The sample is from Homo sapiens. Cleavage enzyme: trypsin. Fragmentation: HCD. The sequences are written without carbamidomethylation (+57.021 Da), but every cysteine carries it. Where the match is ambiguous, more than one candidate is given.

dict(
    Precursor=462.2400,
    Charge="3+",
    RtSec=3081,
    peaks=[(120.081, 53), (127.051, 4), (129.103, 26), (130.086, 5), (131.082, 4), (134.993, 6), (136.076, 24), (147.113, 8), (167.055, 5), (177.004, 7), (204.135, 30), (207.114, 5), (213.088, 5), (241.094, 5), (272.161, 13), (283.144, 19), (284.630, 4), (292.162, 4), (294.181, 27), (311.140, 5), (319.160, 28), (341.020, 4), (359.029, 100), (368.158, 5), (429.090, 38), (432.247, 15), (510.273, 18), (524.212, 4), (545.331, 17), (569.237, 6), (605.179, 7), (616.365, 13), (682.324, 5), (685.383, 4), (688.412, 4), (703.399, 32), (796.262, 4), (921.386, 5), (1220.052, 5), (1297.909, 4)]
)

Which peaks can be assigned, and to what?
imm(F)	120.081
y1-H2O	129.103
y1-NH3	130.086
imm(Y)	136.076
y1	147.113
y2	204.135
internal LSA	272.161
a2	283.144
b2	311.140
y3	319.160
b3	368.158
y4	432.247
y5	545.331
b5	569.237
y6	616.365
b6	682.324
y7	703.399

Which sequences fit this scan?
FYGNSLSALLDGK
Probability: 0.90

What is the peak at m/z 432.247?
m/z: 432.247 | Ion: y4 | Description: the last 4 residues (LDGK), charge 1+

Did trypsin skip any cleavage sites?
It has none.

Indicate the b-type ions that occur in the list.
b2, b3, b5 and b6.